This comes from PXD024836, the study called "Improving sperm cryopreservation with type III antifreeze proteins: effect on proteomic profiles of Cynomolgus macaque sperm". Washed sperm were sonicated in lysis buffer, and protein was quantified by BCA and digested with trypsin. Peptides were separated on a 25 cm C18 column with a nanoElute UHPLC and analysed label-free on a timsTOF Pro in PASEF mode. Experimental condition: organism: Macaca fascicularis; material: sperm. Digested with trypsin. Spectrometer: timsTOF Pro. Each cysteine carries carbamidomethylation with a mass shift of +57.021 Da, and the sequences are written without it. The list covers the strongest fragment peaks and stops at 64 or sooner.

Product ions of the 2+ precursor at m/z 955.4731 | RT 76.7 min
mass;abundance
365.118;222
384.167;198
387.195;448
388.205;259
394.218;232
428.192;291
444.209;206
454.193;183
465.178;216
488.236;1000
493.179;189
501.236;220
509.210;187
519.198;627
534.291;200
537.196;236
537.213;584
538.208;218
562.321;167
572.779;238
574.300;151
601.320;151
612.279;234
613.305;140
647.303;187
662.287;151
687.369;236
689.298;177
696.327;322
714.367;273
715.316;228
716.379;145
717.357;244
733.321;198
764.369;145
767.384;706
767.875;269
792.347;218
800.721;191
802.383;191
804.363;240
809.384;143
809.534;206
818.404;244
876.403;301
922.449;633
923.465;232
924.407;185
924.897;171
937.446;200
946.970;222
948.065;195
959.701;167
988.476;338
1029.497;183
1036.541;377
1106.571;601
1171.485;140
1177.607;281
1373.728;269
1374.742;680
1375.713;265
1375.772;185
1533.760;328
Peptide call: FGATCPVAALSSFLTPDR [high]
Modifications: only the fixed ones; Molecular formula: C85H132N22O26S; Theoretical neutral mass: 1908.9404 Da; Matched intensity: 44%; Backbone bonds with an ion: 8 of 17; Observed mass: 1908.932 Da
Assignments: 488.236 is y4, 767.384 is y14++, 922.449 is y8, 519.198 is b5-H2O, 1106.571 is y10, 537.213 is b5, 387.195 is y3, 988.476 is b10, 1533.760 is y14, 428.192 is internal-CPVA, 1177.607 is y11, 1373.728 is y13, 818.404 is y7-NH3, 804.363 is b8, 687.369 is y13++, 715.316 is b7-H2O, 733.321 is b7, 509.210 is a5, 601.320 is y5, 809.384 is y15-NH3++